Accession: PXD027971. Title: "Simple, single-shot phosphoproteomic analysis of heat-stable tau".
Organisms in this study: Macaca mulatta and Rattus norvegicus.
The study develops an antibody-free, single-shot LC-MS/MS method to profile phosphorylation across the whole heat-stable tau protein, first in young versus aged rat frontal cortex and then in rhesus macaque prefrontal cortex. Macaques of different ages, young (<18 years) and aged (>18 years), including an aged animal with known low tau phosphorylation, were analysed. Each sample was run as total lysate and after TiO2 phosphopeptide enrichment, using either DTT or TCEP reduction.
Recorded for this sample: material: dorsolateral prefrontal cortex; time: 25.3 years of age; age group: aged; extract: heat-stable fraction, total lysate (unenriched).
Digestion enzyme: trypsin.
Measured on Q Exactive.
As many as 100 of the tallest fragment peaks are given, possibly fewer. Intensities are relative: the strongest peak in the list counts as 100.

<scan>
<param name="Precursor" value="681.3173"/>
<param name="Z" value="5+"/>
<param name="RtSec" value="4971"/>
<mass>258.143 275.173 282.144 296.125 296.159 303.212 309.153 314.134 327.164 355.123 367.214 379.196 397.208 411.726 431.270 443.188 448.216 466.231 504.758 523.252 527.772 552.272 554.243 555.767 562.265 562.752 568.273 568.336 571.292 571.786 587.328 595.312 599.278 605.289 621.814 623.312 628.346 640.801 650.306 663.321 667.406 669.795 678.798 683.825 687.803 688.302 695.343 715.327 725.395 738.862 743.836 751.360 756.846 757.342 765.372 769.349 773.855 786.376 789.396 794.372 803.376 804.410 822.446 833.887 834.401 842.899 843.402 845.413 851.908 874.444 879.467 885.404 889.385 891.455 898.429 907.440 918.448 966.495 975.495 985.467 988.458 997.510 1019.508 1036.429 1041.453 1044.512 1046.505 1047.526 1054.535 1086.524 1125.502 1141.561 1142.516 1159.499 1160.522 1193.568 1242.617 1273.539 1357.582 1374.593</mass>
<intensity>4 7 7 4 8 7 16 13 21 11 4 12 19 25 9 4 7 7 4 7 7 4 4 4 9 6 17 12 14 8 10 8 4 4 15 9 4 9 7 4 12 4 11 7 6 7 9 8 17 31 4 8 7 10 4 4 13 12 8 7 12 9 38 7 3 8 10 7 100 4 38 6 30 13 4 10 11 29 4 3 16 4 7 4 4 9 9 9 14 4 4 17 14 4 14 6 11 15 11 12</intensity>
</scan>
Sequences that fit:
1. TNSDSALHQSTMTPTQPESFTSGSQDVHQKR (prob. 99%)
Chemical formula: C139H220N44O54S
Theoretical neutral mass: 3401.5542 Da
Precursor mass error: -1.2 ppm
Share of listed intensity explained: 43%
Backbone bonds with an ion: 16 of 30
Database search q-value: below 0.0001
Residues the ladder does not order: T1-S10, P14-Q16, S24-D26, K30-R31
Interpreted peaks:
| m/z | ion |
|---|---|
| 296.13 | internal PES-18 |
| 303.21 | y2 |
| 309.15 | internal PTQ-18 |
| 314.13 | internal PES |
| 327.16 | internal PTQ |
| 431.27 | y3 |
| 527.77 | y9^2 |
| 562.75 | b11-18^2 |
| 568.27 | y15^3 |
| 568.34 | y4 |
| 571.29 | y10^2 |
| 621.81 | y11^2 |
| 667.41 | y5 |
| 678.80 | b13-18^2 |
| 687.80 | b13^2 |
| 688.30 | b13^2 M+1 |
| 695.34 | y12^2 |
| 738.86 | y13^2 |
| 794.37 | y14-18^2 |
| 803.38 | y14^2 |
| 842.90 | y15-18^2 |
| 843.40 | y15-17^2 |
| 851.91 | y15^2 |
| 907.44 | y16-17^2 |
| 997.51 | y8 |
| 1041.45 | b10 |
| 1054.54 | y9 |
| 1141.56 | y10 |
| 1142.52 | b11 |
| 1242.62 | y11 |
| 1273.54 | b12 |
| 1357.58 | b13-17 |
| 1374.59 | b13 |